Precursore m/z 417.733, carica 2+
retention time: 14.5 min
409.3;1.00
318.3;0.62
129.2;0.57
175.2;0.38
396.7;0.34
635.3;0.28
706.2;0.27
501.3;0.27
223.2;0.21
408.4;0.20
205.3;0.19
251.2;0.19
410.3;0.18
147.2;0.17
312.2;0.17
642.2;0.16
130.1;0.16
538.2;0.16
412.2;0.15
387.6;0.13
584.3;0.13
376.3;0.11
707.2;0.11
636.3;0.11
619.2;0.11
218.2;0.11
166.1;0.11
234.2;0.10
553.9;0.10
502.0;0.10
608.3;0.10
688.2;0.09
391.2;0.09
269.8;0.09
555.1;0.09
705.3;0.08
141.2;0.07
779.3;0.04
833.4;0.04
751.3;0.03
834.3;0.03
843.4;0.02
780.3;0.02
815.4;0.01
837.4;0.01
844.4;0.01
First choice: KAPPEHR
Probability correct: 0.95
Theoretical neutral mass: 833.4508 Da
Bonds covered: 5 of 6
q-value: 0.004
From protein: Tight junction-associated protein 1 (Tjap1, Q9DCD5)
Protein's organism: Mus musculus
Precursor neutral mass: 833.451 Da
What each peak is:
175.2,y1
269.8,y4++
312.2,y2
318.3,y5++
376.3,b4-H2O
538.2,y4
635.3,y5
636.3,y5 isotope
642.2,b6-H2O
706.2,y6
707.2,y6 isotope

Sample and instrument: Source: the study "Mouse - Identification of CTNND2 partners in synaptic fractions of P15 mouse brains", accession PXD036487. The analysed material came from Mus musculus. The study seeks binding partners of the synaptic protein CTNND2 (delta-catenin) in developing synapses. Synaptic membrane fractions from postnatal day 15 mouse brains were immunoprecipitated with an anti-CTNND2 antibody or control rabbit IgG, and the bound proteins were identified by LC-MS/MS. Proteins were subjected to digestion with trypsin. Measured on Orbitrap Fusion (HCD). Expect fragment mass errors of up to 0.5 m/z.